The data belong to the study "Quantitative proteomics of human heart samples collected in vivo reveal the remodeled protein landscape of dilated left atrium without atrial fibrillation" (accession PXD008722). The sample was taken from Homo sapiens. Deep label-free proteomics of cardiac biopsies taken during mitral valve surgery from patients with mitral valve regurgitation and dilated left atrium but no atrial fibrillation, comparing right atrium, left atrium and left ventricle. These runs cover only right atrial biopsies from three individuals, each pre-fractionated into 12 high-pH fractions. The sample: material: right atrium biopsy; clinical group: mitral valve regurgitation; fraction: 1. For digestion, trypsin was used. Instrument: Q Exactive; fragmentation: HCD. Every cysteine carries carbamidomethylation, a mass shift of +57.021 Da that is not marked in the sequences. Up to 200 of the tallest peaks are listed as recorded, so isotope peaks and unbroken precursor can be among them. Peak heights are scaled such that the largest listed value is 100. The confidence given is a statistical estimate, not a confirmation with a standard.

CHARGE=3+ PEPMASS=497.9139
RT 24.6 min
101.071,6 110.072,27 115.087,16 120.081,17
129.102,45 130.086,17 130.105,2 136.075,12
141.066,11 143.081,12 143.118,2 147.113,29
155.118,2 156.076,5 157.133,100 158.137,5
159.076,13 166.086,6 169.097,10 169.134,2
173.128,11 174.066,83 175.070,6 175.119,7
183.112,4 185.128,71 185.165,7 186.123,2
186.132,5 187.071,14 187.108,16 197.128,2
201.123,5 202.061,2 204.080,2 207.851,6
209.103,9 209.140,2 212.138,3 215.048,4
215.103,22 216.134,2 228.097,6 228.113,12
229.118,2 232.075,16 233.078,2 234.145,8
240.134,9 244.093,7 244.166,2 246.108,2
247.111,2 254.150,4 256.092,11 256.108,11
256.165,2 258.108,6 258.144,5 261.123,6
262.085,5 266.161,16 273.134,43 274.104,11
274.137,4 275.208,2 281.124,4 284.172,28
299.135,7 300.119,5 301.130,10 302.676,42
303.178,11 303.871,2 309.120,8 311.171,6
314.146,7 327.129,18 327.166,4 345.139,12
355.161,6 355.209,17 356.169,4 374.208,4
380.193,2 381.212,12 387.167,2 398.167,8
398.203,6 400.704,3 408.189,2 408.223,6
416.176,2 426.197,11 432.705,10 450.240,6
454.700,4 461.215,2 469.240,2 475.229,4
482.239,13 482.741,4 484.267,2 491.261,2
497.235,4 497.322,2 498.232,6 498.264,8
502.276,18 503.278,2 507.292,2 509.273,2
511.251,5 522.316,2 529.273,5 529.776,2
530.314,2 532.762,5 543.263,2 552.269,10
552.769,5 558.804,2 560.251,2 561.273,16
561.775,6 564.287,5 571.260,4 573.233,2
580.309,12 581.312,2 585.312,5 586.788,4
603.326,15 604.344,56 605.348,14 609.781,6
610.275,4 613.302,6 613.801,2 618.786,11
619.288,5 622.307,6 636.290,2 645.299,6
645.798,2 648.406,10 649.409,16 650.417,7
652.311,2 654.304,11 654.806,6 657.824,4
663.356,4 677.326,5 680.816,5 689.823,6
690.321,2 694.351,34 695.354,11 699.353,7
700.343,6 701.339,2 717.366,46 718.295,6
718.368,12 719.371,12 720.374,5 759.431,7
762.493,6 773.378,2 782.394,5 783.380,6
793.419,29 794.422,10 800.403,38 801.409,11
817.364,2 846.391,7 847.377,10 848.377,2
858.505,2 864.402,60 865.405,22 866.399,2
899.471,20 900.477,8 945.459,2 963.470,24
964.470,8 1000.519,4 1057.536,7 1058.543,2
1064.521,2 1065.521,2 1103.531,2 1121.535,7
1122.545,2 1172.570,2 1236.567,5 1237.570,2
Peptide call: LAADGTVM[Oxidation]NTFAHK
Est. probability: 99%
Theoretical neutral mass: 1490.7188 Da
Precursor error: +0.7 ppm
Intensity explained: 51%
Neutral mass: 1490.720 Da
Identified fragments: y1 = 147.11; y2 = 284.17; y3 = 355.21; y4 = 502.28; y5 = 603.33; y6 = 717.37; y7 = 864.40; y7^2 = 432.71; y8 = 963.47; y8^2 = 482.24; y9 = 1064.52; y9^2 = 532.76; y10 = 1121.54; y10^2 = 561.27; y11 = 1236.57; y11^2 = 618.79; y12^2 = 654.30; y13^2 = 689.82; b2 = 185.13; b3 = 256.17; y1-H2O = 129.10; y1-NH3 = 130.09; y2-H2O = 266.16; y4-H2O = 484.27; y5-H2O = 585.31; y6-H2O = 699.35; y6-NH3 = 700.34; y7-CH4SO = 800.40; y7-H2O = 846.39; y7-NH3 = 847.38; y7-CH4SO^2 = 400.70; y8-CH4SO = 899.47; y8-H2O = 945.46; y8-CH4SO^2 = 450.24; y9-CH4SO = 1000.52; y10-CH4SO = 1057.54; y10-H2O = 1103.53; y10-CH4SO^2 = 529.27; y10-H2O^2 = 552.27; y11-CH4SO = 1172.57; y11-CH4SO^2 = 586.79; y11-H2O^2 = 609.78; y11-NH3^2 = 610.28; y12-CH4SO^2 = 622.31; y12-H2O^2 = 645.30; y13-CH4SO^2 = 657.82; y13-H2O^2 = 680.82; b6-H2O = 511.25; a2 = 157.13; int(GTV-H2O) = 240.13; int(ADG) = 244.09; int(DGT-H2O) = 256.09; int(AAD) = 258.11; int(GTV) = 258.14; int(DGT) = 274.10; int(ADGT) = 345.14; int(FAH) = 356.17; Imm-H = 110.07; Imm-F = 120.08; y1-H2O iso1 = 130.11; a2 iso1 = 158.14; b2 iso1 = 186.13; y8^2 iso1 = 482.74; y4 iso1 = 503.28; y10-CH4SO^2 iso1 = 529.78; y10-H2O^2 iso1 = 552.77; y10^2 iso1 = 561.78; y11^2 iso1 = 619.29; y12-H2O^2 iso1 = 645.80; y12^2 iso1 = 654.81; y13^2 iso1 = 690.32; y6 iso1 = 718.37; y7-CH4SO iso1 = 801.41; y7-NH3 iso1 = 848.38; y7 iso1 = 865.41; y8-CH4SO iso1 = 900.48; y8 iso1 = 964.47; y10-CH4SO iso1 = 1058.54; y9 iso1 = 1065.52; y10 iso1 = 1122.55; y11 iso1 = 1237.57